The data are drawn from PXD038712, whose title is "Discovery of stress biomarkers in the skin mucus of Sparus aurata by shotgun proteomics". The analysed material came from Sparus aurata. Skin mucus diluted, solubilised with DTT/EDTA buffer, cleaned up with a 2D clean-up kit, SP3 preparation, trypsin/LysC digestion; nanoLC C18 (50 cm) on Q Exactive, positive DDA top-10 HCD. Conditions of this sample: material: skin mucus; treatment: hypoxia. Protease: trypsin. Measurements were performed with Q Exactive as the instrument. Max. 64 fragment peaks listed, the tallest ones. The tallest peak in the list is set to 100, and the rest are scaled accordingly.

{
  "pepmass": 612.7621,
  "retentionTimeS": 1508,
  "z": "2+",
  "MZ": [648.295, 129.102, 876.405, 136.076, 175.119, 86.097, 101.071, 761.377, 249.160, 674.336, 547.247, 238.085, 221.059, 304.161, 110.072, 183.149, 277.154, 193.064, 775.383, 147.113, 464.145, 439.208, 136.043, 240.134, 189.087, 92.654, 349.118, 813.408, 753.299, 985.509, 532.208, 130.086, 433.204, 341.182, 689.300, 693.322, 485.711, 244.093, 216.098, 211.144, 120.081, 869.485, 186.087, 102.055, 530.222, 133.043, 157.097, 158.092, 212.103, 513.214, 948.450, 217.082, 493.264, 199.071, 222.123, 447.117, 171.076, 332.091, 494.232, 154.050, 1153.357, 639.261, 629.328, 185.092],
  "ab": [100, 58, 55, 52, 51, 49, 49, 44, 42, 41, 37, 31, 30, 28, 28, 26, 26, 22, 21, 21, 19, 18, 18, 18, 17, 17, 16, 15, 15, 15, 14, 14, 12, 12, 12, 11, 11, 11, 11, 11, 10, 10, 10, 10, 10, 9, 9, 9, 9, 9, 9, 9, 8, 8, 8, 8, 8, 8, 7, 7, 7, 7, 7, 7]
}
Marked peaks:
- 175.119: y(1)
- 304.161: y(2)
- 433.204: y(3)
- 547.247: y(4)
- 648.295: y(5)
- 761.377: y(6)
- 876.405: y(7)
- 221.059: b(2)
- 349.118: b(3)
- 464.145: b(4)
- 158.092: y(1)-NH3
- 530.222: y(4)-NH3
- 332.091: b(3)-NH3
- 447.117: b(4)-NH3
- 136.043: a(1)
- 193.064: a(2)
- 186.087: internal GQ
- 216.098: internal TN
- 244.093: internal QD
- 86.097: L/I immonium
- 101.071: Q immonium
- 102.055: E immonium
Proposed peptide: M[+31.9898]GQDLTNEER (fairly confident)
Formula: C46H77N15O22S; Monoisotopic mass: 1223.5088 Da; Error: +0.7 ppm; Bond coverage: 8 of 9; Measured neutral mass: 1223.510 Da